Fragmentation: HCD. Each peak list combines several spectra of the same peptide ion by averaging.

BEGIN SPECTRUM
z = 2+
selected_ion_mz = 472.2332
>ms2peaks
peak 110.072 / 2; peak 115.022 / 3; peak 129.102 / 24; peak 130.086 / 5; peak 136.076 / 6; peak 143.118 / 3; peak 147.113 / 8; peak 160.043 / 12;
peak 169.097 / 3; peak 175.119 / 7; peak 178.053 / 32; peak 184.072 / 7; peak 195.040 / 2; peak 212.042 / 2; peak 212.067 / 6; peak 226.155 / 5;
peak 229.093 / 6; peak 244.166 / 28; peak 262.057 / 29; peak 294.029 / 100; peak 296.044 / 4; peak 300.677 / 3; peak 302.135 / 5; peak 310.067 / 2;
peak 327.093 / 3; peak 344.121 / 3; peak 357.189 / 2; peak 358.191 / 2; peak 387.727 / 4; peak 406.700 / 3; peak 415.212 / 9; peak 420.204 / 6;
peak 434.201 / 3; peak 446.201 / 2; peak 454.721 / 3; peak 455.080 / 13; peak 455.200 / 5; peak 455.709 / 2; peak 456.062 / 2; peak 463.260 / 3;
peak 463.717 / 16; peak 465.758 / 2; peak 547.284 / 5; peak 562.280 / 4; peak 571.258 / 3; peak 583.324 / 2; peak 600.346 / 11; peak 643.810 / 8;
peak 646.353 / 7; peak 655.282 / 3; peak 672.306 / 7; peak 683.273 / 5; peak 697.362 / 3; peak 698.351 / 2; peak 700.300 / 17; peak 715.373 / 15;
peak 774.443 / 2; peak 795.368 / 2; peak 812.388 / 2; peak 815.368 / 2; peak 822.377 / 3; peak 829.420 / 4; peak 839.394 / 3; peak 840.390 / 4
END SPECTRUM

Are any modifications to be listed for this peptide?
Nope.

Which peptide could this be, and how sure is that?
NNDAREPK (99%)

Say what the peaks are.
[(129.102, "y1-H2O"), (130.086, "y1-NH3"), (147.113, "y1"), (212.067, "b2-NH3"), (226.155, "y2-H2O"), (229.093, "b2"), (244.166, "y2"), (300.677, "y5++"), (327.093, "b3-NH3"), (344.121, "b3"), (357.189, "int. ARE"), (358.191, "y6++"), (406.700, "y7-NH3++"), (415.212, "y7++"), (463.717, "p-NH3++"), (571.258, "b5"), (583.324, "y5-NH3"), (600.346, "y5"), (672.306, "a6"), (683.273, "b6-NH3"), (697.362, "y6-H2O"), (698.351, "y6-NH3"), (700.300, "b6"), (715.373, "y6"), (812.388, "y7-NH3"), (829.420, "y7")]

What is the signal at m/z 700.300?
The signal at m/z 700.300 corresponds to b6, namely the first 6 residues (NNDARE), charge 1+.